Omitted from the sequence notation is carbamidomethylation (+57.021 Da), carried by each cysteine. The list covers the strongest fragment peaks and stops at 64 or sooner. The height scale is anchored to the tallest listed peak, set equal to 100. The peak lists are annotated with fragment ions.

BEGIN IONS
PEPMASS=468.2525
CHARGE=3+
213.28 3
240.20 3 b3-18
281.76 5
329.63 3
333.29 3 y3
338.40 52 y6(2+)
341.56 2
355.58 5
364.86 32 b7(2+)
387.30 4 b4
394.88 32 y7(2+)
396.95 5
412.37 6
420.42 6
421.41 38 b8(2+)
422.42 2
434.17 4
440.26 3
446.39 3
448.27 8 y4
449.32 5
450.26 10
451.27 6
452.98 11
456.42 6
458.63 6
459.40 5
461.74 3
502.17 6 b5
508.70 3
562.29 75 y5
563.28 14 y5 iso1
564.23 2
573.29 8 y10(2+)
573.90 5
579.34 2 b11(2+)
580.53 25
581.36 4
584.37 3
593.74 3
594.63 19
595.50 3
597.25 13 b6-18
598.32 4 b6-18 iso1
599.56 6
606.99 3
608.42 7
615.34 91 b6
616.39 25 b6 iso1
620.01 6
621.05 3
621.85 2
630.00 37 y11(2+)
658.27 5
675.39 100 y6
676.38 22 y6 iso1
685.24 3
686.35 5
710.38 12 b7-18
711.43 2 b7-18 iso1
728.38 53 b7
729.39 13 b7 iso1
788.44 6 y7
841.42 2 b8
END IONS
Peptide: GSIEDLLLNDSVK
Confidence in the match: confident
Alternative assignments: none
Calculated monoisotopic mass: 1401.7351 Da
Backbone bonds with an ion: 10 of 12

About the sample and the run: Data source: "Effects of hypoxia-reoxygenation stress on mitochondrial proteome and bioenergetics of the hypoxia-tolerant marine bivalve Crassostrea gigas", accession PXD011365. Taxonomy: Magallana gigas. Experimental condition: material: gill mitochondria; extract: phosphoprotein-enriched mitochondrial proteins. Digest: trypsin. Low-resolution MS/MS; allow 0.5 m/z on fragment masses.